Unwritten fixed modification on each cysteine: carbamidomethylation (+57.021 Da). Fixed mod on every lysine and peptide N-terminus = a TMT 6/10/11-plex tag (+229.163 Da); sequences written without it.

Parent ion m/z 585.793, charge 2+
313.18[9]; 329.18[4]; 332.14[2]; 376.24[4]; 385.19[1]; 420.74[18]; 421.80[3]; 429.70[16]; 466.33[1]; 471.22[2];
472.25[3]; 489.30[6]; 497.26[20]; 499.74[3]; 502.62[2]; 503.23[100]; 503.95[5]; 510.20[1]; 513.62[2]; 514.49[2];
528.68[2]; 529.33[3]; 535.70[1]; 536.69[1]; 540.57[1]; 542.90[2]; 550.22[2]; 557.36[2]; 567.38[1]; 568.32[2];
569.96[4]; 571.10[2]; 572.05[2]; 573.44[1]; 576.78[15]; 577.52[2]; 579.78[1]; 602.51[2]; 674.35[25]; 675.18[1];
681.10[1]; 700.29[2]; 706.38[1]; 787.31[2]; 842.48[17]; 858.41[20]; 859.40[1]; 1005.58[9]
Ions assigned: {"y2": 313.18, "precursor-H2O^2": 576.78, "b4": 700.29, "b6": 858.41, "b6 iso1": 859.40, "b7": 1005.58}
Candidates: {"MNPQSAFF": "70%"}
Observed mass: 1169.571 Da

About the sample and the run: Source species: Rattus norvegicus. Sample conditions: strain: Han Wistar (RjHan:WI); time: 12 weeks on diet; diet: CDAA and CSAA animals mixed in one TMT plex. Proteolysis was carried out with trypsin. Acquisition details: instrument Orbitrap Fusion Lumos, fragmentation CID. Low-resolution MS/MS; allow 0.5 m/z on fragment masses.